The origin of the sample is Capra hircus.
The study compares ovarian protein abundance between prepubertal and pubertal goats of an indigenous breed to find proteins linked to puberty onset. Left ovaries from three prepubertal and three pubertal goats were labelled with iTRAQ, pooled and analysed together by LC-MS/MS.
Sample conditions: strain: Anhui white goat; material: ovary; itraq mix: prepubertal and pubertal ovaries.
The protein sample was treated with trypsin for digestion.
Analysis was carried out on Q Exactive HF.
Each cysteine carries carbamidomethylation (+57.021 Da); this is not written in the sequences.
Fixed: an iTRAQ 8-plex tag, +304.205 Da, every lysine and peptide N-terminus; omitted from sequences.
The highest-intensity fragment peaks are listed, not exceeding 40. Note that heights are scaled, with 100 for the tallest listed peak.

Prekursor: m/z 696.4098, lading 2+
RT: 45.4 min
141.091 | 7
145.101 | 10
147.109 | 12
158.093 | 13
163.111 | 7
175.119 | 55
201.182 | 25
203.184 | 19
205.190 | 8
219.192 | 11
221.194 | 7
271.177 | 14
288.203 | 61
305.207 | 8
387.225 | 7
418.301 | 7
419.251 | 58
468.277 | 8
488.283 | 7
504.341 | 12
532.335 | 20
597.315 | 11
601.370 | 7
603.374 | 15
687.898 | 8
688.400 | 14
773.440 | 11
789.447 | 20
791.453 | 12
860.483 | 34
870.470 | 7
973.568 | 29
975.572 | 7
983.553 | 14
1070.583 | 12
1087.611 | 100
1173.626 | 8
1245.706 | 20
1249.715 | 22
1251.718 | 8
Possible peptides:
* NLATSLAELR, probability 99%
Formula: C53[13C]7H106N17[15N]O19 | Theoretical neutral mass: 1390.8087 Da | Intensity explained: 54% | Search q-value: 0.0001 | Order not fixed by the main ion series: none
What each peak is: y1-NH3 = 158.093, y1 = 175.119, y2-NH3 = 271.177, y2 = 288.203, b1 = 419.251, y4 = 488.283, a2 = 504.341, b2 = 532.335, y5 = 601.370, b3 = 603.374, precursor-NH3++ = 687.898, y6 = 688.400, b5-H2O = 773.440, y7 = 789.447, b5 = 791.453, y8 = 860.483, y9 = 973.568, b7 = 975.572